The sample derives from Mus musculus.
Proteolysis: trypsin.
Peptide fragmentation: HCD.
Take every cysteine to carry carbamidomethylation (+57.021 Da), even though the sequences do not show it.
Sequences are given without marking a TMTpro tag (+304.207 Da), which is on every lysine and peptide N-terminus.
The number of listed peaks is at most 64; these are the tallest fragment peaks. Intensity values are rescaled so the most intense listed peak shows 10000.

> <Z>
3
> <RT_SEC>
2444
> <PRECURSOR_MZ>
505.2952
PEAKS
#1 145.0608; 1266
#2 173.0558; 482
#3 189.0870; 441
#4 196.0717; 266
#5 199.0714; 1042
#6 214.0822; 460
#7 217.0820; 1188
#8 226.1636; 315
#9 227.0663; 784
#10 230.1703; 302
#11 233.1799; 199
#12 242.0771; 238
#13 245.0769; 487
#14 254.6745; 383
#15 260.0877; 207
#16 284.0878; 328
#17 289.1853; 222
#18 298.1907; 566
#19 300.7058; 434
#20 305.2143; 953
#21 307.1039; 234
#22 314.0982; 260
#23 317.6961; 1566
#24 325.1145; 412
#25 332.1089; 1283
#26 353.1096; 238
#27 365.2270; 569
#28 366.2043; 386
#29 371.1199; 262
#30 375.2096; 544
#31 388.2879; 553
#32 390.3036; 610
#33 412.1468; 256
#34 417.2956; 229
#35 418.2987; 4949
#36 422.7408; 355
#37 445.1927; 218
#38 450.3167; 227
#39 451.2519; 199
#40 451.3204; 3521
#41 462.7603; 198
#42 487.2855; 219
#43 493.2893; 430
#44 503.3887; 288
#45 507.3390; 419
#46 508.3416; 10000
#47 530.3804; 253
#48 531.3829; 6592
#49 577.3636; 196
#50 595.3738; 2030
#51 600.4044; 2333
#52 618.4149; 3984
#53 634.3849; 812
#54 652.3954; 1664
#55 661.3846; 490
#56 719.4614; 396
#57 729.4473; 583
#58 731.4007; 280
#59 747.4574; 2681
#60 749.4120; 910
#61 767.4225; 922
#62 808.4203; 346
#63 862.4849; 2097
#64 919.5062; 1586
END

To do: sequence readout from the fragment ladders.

The 3+ precursor at m/z 505.2952 corresponds to a neutral mass of 1512.864 Da.

From the C-terminus, the y series, with water plus one proton (19.018) as its origin:
y1 451.3204: +432.3026 = K(+304.21)
y2 508.3416: +57.0212 = G
y3 595.3738: +87.0322 = S
y4 652.3954: +57.0216 = G
y5 767.4225: +115.0271 = D
Step from the final y ion to the whole peptide (MH+): 746.45 = an unresolved gap

Take a proton (1.007) as the start and read the b series from the N-terminus:
b1 418.2987: +417.2914 = L/I with the terminal +304.21
b2 531.3829: +113.0842 = L/I
b3 618.4149: +87.0320 = S
b4 747.4574: +129.0425 = E
b5 862.4849: +115.0275 = D
b6 919.5062: +57.0213 = G
End of the b ladder to MH+ - H2O: 576.35 = an unresolved gap

Assigned peptide LLSEDGSGK, theoretical mass 1512.864 Da. The mass differences alone cannot distinguish L from I.

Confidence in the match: high
Peak annotations: 451.3204 -> y1 | 226.1636 -> y1²⁺ | 508.3416 -> y2 | 254.6745 -> y2²⁺ | 595.3738 -> y3 | 298.1907 -> y3²⁺ | 652.3954 -> y4 | 767.4225 -> y5 | 418.2987 -> b1 | 531.3829 -> b2 | 618.4149 -> b3 | 747.4574 -> b4 | 862.4849 -> b5 | 919.5062 -> b6 | 577.3636 -> y3-H2O | 289.1853 -> y3-H2O²⁺ | 634.3849 -> y4-H2O | 317.6961 -> y4-H2O²⁺ | 749.4120 -> y5-H2O | 375.2096 -> y5-H2O²⁺ | 600.4044 -> b3-H2O | 729.4473 -> b4-H2O | 390.3036 -> a1 | 503.3887 -> a2 | 719.4614 -> a4 | 145.0608 -> int GS | 173.0558 -> int DG | 189.0870 -> int SE-CO | 199.0714 -> int SE-H2O | 217.0820 -> int SE | 227.0663 -> int ED-H2O | 242.0771 -> int DGS-H2O | 245.0769 -> int ED | 260.0877 -> int DGS | 314.0982 -> int SED-H2O | 332.1089 -> int SED | 445.1927 -> int LSED | 305.2143 -> intact tag